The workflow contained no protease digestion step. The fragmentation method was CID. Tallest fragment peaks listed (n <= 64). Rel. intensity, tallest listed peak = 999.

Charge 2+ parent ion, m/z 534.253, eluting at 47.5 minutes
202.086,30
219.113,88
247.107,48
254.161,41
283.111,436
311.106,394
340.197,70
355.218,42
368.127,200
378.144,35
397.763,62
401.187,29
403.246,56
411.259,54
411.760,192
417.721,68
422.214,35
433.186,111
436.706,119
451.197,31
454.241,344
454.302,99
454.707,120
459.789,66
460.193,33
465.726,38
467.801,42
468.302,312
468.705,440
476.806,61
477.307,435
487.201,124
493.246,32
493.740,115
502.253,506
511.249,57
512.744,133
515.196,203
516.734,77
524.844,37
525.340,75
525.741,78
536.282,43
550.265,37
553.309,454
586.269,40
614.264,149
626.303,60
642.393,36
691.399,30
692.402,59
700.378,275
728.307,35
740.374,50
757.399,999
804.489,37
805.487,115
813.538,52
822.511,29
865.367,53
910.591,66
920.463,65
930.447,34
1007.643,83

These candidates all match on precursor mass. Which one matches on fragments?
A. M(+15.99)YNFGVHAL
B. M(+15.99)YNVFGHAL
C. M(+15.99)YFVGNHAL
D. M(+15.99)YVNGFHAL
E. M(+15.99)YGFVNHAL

It is E, M(+15.99)YGFVNHAL.

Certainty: 99%
Ions assigned:
340.197	y3
454.241	y4
553.309	y5
700.378	y6
757.399	y7
920.463	y8
311.106	b2
368.127	b3
515.196	b4
614.264	b5
728.307	b6
865.367	b7
433.186	b7++
468.705	b8++
219.113	y4-NH3++
536.282	y5-NH3
740.374	y7-NH3
247.107	b2-CH4SO
451.197	b4-CH4SO
550.265	b5-CH4SO
460.193	b8-NH3++
283.111	a2
487.201	a4
586.269	a5
502.253	precursor-CH4SO++
525.741	precursor-NH3++
422.214	internal VNHA